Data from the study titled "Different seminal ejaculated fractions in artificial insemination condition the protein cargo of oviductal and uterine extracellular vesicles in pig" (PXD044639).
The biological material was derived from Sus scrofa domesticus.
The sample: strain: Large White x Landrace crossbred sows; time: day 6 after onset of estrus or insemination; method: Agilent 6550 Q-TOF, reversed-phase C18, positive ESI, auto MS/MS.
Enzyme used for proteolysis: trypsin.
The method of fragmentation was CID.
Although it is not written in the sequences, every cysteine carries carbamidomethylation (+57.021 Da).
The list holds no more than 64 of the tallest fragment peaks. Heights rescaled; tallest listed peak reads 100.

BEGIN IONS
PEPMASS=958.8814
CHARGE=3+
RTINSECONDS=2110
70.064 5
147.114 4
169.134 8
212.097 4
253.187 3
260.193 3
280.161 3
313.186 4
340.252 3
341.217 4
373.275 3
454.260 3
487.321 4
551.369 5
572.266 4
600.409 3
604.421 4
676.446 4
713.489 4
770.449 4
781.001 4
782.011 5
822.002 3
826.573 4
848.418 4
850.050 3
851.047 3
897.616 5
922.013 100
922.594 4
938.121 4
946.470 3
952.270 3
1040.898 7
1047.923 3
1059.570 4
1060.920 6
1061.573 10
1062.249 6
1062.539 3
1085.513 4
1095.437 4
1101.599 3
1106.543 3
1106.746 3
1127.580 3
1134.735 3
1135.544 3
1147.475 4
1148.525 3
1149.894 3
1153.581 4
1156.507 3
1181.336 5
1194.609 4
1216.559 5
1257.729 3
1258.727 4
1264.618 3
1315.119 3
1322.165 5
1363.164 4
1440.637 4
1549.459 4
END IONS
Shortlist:
1) ISLGDAQLYAPNAPLSGPVLALILNILK: 0.90
Elemental formula: C134H224N32O37; Precursor error: -14.1 ppm; Explained intensity: 11%; Neutral mass: 2873.622 Da; Stretches of unproven order: I1-A13, P14-L20
Ion assignments: 70.06: P immonium | 147.11: y1 | 260.19: y2 | 373.28: y3 | 487.32: y4 | 600.41: y5 | 713.49: y6 | 781.00: y15++ | 826.57: y7 | 897.62: y8